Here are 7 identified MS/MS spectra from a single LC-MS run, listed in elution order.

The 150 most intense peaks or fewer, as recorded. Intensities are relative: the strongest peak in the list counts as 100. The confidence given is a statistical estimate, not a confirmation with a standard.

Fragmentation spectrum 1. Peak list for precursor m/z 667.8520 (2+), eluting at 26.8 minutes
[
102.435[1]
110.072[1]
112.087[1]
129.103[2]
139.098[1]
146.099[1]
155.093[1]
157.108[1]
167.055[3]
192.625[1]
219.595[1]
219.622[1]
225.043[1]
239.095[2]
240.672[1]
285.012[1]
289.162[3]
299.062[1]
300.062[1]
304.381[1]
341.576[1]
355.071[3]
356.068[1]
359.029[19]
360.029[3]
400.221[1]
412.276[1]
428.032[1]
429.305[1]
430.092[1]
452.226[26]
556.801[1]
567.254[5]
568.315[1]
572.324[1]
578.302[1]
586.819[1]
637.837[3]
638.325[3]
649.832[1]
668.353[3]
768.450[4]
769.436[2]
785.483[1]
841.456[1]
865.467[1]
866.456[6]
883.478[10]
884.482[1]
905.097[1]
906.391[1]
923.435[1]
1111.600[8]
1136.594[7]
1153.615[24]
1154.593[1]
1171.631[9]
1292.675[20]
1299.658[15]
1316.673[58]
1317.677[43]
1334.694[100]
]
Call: RVRNIEDGGRY - 90%
Modifications: none; Molecular formula: C55H91N21O18; Precursor mass error: +3.3 ppm; Order not fixed by the main ion series: R1-R3, N4-E6, G8-R10
What each peak is:
452.226 y4
567.254 y5
412.276 b3
768.450 b6
883.478 b7
1153.615 b10
906.391 y8-NH3
865.467 b7-H2O
866.456 b7-NH3
1136.594 b10-NH3
1334.694 prec
112.087 imm. R-NH3
884.482 b7 isotope

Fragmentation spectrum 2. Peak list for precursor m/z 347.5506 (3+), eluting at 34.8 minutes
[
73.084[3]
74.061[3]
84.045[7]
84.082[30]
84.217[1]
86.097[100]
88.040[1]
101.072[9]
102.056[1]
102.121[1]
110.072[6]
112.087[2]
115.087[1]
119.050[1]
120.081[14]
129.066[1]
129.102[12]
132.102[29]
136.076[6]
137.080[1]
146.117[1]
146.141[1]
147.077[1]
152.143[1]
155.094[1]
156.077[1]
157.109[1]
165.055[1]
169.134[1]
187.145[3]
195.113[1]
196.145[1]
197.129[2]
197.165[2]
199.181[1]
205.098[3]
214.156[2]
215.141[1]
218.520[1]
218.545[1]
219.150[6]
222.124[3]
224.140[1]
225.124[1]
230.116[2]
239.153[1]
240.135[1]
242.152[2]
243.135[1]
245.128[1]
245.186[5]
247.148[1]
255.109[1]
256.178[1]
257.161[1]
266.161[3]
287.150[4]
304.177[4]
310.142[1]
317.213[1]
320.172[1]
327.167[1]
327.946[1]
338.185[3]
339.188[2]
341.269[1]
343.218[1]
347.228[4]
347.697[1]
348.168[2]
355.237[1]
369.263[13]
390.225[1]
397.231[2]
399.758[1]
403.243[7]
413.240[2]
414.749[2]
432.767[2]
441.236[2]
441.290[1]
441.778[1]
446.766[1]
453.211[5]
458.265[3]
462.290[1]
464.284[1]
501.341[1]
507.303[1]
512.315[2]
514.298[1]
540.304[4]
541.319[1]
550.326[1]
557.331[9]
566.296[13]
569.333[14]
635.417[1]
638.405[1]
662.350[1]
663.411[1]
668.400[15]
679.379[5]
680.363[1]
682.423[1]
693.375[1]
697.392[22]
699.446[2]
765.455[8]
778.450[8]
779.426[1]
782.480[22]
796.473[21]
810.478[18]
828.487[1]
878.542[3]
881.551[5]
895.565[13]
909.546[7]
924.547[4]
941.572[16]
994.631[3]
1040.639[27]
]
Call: VFRHKQLL - 99%
Modifications: none; Molecular formula: C49H81N15O10; Precursor mass error: +0.9 ppm; Order not fixed by the main ion series: none
What each peak is:
132.102 y1
245.186 y2
501.341 y4
638.405 y5
941.572 y7
247.148 b2
403.243 b3
540.304 b4
668.400 b5
909.546 b7
355.237 y3-H2O
924.547 y7-NH3
778.450 b6-H2O
779.426 b6-NH3
390.225 b6-NH3 2+
446.766 b7-NH3 2+
219.150 a2
881.551 a7
1040.639 prec
214.156 int. QL-CO
242.152 int. QL
257.161 int. KQ
266.161 int. HK
304.177 int. FR
441.236 int. FRH
507.303 int. HKQL
550.326 int. RHKQ
569.333 int. FRHK
84.045 imm. Q-NH3
84.082 imm. K-NH3
86.097 imm. L/I
101.072 imm. Q
110.072 imm. H
112.087 imm. R-NH3
120.081 imm. F

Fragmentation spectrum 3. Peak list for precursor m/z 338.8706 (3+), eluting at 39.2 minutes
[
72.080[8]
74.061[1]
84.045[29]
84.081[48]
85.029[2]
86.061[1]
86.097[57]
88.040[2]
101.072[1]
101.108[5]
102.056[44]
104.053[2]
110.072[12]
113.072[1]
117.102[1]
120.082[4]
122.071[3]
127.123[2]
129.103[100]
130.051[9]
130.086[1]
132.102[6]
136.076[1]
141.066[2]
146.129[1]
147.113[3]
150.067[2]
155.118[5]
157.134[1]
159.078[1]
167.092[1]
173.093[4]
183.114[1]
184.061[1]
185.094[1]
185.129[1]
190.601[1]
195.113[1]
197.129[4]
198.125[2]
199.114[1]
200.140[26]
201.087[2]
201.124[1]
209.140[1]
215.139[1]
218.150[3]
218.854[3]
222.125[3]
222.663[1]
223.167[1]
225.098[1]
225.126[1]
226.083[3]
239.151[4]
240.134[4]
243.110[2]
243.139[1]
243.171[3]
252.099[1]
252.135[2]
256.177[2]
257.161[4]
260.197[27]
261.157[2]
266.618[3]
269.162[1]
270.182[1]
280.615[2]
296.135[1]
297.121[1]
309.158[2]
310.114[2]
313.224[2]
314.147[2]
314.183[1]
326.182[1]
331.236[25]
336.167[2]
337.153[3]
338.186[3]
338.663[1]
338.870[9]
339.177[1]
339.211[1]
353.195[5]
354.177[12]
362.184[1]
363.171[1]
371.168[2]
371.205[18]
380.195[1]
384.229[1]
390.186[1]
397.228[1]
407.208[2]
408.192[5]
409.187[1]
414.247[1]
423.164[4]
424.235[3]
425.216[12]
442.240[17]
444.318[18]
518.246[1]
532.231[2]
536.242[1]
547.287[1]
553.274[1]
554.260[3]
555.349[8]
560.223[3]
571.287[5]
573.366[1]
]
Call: KQNAELAKL - 99%
Modifications: none; Molecular formula: C44H79N13O14; Precursor mass error: +3.0 ppm; Order not fixed by the main ion series: K1-Q2
What each peak is:
132.102 y1
260.197 y2
331.236 y3
444.318 y4
222.663 y4 2+
573.366 y5
257.161 b2
371.205 b3
442.240 b4
571.287 b5
243.171 y2-NH3
313.224 y3-H2O
555.349 y5-H2O
239.151 b2-H2O
240.134 b2-NH3
353.195 b3-H2O
354.177 b3-NH3
424.235 b4-H2O
425.216 b4-NH3
553.274 b5-H2O
554.260 b5-NH3
101.108 a1
414.247 a4
338.870 prec 3+
314.147 int. QNA
84.045 imm. E-H2O
84.081 imm. K-NH3
86.097 imm. L/I
101.072 imm. Q
102.056 imm. E

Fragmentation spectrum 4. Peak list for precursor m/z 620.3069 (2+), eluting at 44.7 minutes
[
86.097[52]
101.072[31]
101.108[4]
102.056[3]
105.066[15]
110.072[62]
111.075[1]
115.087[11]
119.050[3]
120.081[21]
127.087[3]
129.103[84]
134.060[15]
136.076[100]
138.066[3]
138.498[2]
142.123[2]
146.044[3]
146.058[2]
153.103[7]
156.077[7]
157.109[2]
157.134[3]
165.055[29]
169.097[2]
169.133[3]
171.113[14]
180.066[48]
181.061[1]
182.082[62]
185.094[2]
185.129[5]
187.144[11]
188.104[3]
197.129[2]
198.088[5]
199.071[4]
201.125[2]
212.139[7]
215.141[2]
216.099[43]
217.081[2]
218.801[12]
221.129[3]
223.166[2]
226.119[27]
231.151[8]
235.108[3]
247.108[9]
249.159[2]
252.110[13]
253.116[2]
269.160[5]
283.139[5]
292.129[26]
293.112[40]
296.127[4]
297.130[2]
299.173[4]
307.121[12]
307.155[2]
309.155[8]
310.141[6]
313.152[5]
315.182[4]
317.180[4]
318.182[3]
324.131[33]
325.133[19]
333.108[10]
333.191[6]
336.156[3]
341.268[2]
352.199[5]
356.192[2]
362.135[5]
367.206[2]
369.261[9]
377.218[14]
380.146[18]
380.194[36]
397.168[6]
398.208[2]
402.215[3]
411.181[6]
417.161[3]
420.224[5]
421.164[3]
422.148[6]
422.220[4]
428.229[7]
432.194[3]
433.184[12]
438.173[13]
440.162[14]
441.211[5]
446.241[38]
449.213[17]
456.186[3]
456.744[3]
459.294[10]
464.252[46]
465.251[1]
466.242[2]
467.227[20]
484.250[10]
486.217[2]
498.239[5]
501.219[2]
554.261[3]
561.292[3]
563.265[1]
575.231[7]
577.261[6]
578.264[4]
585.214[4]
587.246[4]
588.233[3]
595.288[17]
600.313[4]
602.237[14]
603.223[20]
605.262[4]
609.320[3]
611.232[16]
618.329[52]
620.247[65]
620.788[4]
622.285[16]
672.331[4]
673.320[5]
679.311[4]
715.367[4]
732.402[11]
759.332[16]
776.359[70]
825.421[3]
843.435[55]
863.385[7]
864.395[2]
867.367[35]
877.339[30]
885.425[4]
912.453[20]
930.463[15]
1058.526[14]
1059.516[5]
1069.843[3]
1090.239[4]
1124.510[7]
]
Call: KTFSPGPQSQY - 99%
Modifications: none; Molecular formula: C56H82N14O18; Precursor mass error: +4.9 ppm; Order not fixed by the main ion series: K1-F3
What each peak is:
182.082 y1
310.141 y2
397.168 y3
622.285 y5
679.311 y6
776.359 y7
863.385 y8
377.218 b3
464.252 b4
561.292 b5
618.329 b6
715.367 b7
843.435 b8
422.220 b8 2+
930.463 b9
1058.526 b10
292.129 y2-H2O
293.112 y2-NH3
380.146 y3-NH3
605.262 y5-NH3
759.332 y7-NH3
212.139 b2-H2O
446.241 b4-H2O
600.313 b6-H2O
825.421 b8-H2O
912.453 b9-H2O
101.108 a1
283.139 int. GPQ
313.152 int. PQS
336.156 int. TFS
380.194 int. PGPQ
441.211 int. PQSQ
467.227 int. PGPQS
101.072 imm. Q
120.081 imm. F
136.076 imm. Y
864.395 y8 isotope

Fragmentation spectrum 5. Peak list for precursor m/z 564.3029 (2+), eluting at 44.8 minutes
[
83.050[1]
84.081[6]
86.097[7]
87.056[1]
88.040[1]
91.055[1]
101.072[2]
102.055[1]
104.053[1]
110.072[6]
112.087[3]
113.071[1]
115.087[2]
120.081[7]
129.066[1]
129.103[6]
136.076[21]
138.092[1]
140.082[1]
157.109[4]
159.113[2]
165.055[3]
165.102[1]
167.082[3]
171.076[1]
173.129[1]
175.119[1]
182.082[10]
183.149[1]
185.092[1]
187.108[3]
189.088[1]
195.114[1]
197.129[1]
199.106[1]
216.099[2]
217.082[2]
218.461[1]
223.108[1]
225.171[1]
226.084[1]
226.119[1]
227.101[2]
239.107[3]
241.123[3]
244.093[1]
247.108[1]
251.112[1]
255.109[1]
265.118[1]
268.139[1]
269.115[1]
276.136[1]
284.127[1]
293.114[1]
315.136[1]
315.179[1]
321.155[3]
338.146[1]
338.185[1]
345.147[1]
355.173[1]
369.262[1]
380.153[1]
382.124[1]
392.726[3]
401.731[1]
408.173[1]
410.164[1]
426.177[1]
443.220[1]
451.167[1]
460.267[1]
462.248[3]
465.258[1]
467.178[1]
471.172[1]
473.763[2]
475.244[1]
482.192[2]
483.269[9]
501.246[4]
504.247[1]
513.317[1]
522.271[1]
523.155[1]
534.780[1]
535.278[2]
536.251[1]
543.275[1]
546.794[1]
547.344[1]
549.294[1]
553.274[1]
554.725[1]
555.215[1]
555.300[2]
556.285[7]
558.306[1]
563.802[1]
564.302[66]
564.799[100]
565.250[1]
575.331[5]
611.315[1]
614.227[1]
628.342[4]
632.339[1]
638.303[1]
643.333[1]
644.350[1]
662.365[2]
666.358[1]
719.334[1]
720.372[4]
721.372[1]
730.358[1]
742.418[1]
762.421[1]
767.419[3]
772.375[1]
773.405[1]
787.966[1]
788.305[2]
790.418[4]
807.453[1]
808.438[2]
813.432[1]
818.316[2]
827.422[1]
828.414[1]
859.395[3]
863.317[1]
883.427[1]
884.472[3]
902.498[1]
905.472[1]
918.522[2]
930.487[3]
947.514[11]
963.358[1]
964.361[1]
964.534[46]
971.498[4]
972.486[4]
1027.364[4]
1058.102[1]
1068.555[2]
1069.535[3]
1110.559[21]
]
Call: RSAFLSQRY - 99%
Modifications: none; Molecular formula: C50H78N16O14; Precursor mass error: +2.6 ppm; Order not fixed by the main ion series: none
What each peak is:
182.082 y1
338.185 y2
553.274 y4
666.358 y5
813.432 y6
884.472 y7
971.498 y8
315.179 b3
462.248 b4
575.331 b5
662.365 b6
790.418 b7
473.763 b8 2+
321.155 y2-NH3
536.251 y4-NH3
268.139 y4-H2O 2+
558.306 b5-NH3
644.350 b6-H2O
773.405 b7-NH3
465.258 b8-NH3 2+
555.300 prec-H2O 2+
564.302 prec 2+
86.097 imm. L/I
101.072 imm. Q
112.087 imm. R-NH3
120.081 imm. F
136.076 imm. Y

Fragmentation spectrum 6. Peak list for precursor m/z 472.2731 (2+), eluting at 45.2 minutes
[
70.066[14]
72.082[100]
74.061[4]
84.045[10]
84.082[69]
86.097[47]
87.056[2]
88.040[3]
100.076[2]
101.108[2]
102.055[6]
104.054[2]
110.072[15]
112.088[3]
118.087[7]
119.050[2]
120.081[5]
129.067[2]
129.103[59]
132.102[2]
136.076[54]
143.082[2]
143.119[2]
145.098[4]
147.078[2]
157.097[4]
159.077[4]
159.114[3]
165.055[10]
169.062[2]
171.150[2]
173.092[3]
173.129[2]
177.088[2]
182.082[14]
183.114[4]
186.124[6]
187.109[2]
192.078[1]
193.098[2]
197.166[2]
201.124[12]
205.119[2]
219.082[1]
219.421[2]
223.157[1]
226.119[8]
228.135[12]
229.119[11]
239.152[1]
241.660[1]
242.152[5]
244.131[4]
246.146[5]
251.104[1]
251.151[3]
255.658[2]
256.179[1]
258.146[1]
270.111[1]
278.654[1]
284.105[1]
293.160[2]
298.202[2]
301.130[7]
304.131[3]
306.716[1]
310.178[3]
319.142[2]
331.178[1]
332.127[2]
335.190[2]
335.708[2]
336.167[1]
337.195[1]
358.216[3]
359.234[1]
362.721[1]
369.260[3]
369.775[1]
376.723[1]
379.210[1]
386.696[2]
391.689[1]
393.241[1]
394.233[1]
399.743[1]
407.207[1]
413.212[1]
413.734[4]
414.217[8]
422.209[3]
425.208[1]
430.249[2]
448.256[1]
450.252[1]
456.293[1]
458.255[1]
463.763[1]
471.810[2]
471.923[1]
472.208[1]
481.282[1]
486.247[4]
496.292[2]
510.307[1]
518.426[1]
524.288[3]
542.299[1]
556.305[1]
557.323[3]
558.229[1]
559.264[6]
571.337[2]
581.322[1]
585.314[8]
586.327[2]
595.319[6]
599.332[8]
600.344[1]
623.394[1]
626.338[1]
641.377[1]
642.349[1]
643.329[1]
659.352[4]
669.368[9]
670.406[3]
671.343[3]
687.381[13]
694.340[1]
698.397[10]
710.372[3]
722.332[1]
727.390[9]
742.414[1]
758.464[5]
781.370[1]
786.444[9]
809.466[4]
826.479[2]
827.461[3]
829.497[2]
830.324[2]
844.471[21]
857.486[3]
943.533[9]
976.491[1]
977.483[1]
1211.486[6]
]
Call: VGKYHIQV - 99%
Modifications: none; Molecular formula: C44H70N12O11; Precursor mass error: +3.1 ppm; Order not fixed by the main ion series: none
What each peak is:
118.087 y1
246.146 y2
359.234 y3
496.292 y4
659.352 y5
394.233 y6 2+
844.471 y7
157.097 b2
448.256 b4
585.314 b5
293.160 b5 2+
698.397 b6
413.734 b7 2+
100.076 y1-H2O
228.135 y2-H2O
229.119 y2-NH3
430.249 b4-H2O
129.103 a2
557.323 a5
670.406 a6
463.763 prec-NH3 2+
943.533 prec
186.124 int. GK
223.157 int. HI-CO
242.152 int. IQ
251.151 int. HI
301.130 int. YH
379.210 int. HIQ
414.217 int. YHI
486.247 int. GKYH
72.082 imm. V
84.045 imm. Q-NH3
84.082 imm. K-NH3
86.097 imm. L/I
101.108 imm. K
110.072 imm. H
136.076 imm. Y

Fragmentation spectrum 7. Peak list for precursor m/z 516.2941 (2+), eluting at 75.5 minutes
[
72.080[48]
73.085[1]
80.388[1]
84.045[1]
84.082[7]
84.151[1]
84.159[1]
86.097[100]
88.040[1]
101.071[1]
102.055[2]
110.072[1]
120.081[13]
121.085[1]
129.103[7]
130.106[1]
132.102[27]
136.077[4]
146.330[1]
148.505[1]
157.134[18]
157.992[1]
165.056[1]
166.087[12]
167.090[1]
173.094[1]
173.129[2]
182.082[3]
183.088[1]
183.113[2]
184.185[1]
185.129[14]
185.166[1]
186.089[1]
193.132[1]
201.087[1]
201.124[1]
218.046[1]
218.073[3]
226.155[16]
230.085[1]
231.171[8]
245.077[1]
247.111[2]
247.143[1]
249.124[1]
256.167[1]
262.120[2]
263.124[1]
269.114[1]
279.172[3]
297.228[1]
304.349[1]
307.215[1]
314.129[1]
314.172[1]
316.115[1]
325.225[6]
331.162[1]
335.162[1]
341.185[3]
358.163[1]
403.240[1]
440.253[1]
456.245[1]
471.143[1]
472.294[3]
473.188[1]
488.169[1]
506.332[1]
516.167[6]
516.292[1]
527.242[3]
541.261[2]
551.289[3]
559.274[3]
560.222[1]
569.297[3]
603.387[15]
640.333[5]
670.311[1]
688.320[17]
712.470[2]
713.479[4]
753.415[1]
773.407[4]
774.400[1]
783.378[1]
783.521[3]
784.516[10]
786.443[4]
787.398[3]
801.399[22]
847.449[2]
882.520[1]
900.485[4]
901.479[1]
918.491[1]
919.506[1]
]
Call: IAEDPKVFL - 95%
Modifications: none; Molecular formula: C49H78N10O14; Precursor mass error: +3.6 ppm; Order not fixed by the main ion series: K6-V7
What each peak is:
132.102 y1
279.172 y2
506.332 y4
603.387 y5
847.449 y7
918.491 y8
185.129 b2
314.172 b3
753.415 b7
900.485 b8
157.134 a2
516.292 prec 2+
173.094 int. AE-CO
201.087 int. AE
226.155 int. PK
245.077 int. ED
247.143 int. VF
316.115 int. AED
325.225 int. PKV
341.185 int. DPK
440.253 int. DPKV
472.294 int. PKVF
72.080 imm. V
84.045 imm. E-H2O
84.082 imm. K-NH3
86.097 imm. L/I
88.040 imm. D
102.055 imm. E
120.081 imm. F
121.085 imm. F isotope

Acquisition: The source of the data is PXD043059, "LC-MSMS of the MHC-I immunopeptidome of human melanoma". Species of origin: Homo sapiens. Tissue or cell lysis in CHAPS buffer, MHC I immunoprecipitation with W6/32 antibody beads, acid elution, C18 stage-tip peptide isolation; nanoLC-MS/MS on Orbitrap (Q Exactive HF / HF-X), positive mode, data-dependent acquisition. Sample details: extract: MHC class I immunoprecipitated peptides. The peptides under study were measured in the absence of a protease digestion step.